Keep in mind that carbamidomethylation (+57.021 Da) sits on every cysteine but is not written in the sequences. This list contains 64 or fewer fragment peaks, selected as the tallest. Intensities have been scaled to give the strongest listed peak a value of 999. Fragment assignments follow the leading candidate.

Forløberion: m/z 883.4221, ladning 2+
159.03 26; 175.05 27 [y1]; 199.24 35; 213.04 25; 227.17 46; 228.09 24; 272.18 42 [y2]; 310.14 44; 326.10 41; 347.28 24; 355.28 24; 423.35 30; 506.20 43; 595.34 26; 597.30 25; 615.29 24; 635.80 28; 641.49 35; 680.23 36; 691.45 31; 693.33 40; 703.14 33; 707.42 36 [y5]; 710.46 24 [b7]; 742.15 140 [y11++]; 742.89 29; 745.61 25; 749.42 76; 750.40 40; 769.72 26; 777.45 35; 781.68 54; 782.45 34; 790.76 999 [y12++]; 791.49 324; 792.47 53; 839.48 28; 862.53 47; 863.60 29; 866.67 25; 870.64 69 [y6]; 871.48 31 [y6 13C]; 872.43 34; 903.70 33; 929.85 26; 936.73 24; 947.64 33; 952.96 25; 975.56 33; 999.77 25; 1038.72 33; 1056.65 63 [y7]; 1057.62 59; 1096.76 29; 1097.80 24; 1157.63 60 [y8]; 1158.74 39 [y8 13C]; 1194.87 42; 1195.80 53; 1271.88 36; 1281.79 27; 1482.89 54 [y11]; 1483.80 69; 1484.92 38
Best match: GEPPDLTWYCFKPR (near certain)
PTMs: only the fixed ones
Calculated monoisotopic mass: 1764.8294 Da
Backbone bonds with an ion: 8 of 13
Protein match: Apical membrane antigen AMA1 (TGME49_255260, S8GKS3)
Species: Toxoplasma gondii

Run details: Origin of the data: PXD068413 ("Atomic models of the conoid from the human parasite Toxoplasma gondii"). The biological source of the sample is Toxoplasma gondii. Cleaved with trypsin. The data come from Orbitrap Eclipse. Low-resolution MS/MS; allow 0.5 m/z on fragment masses.